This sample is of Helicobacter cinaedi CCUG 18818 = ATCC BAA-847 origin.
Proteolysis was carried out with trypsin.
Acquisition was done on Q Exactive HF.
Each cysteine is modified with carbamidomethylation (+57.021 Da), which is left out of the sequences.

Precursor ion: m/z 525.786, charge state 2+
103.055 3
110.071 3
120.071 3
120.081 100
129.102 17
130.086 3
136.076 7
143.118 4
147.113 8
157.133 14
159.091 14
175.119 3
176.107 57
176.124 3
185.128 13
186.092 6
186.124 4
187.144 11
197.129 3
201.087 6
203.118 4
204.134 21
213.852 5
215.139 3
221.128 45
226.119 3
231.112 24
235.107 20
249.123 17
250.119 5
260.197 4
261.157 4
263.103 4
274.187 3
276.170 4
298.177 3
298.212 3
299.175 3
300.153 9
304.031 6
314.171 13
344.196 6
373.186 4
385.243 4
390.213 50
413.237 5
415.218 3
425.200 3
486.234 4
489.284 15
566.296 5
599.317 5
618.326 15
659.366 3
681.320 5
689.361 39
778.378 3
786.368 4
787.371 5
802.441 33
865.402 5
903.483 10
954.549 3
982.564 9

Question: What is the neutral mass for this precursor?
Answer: Applying (m/z − 1.00728) × 2 yields 1049.557 Da.

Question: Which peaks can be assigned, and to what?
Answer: 147.113 y1 +K, 204.134 y2 +G, 390.213 y3 +W, 489.284 y4 +V, 618.326 y5 +E, 689.361 y6 +A, 802.441 y7 +L, 249.123 b2 +FT, 129.102 y1-H2O, 130.086 y1-NH3, 186.124 y2-H2O, 373.186 y3-NH3, 231.112 b2-H2O, 344.196 b3-H2O, 221.128 a2, 157.133 internal-LA-CO, 185.128 internal-LA, 187.144 internal-TL-CO, 197.129 internal-TL-H2O, 201.087 internal-AE, 215.139 internal-TL, 300.153 internal-AEV, 314.171 internal-LAE, 413.237 internal-LAEV, 415.218 internal-TLAE, 486.234 internal-AEVW, 120.081 immonium F, 159.091 immonium W

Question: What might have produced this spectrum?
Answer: FTLAEVWGK
Conf.: 0.99

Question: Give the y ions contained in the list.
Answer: y1, y2, y3, y4, y5, y6 and y7.

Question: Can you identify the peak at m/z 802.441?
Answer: Peak m/z 802.441 -> y7: the last 7 residues (LAEVWGK), charge 1+.

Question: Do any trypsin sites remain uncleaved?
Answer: There are none.